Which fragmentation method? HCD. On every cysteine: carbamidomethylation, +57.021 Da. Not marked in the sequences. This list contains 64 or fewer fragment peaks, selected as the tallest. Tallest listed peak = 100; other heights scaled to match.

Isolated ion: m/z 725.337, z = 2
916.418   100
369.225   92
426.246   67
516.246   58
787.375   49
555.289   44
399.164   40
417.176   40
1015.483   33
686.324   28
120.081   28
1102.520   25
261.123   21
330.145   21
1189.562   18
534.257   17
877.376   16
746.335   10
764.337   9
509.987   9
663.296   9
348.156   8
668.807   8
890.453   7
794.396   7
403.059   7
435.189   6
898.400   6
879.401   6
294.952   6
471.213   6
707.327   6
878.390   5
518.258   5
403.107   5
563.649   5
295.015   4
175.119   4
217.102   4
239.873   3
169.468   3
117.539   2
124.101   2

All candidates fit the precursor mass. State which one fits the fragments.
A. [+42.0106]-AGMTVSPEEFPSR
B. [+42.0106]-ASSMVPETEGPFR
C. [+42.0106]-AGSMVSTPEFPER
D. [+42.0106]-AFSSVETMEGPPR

[+42.0106]-AFSSVETMEGPPR, option D. Series b and y, matched ions: 3 for A, 2 for B, 2 for C and 17 for D.

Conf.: 0.99
Fragment ions: imm(F) (120.081); y1 (175.119); b2 (261.123); b3-H2O (330.145); b3 (348.156); y3 (369.225); b4-H2O (417.176); y4 (426.246); b4 (435.189); b5-H2O (516.246); b5 (534.257); y5 (555.289); b6 (663.296); y12^2 (668.807); y6 (686.324); b7-H2O (746.335); b7 (764.337); y7 (787.375); b8-H2O (877.376); y8-H2O (898.400); y8 (916.418); y9 (1015.483); y10 (1102.520); y11 (1189.562)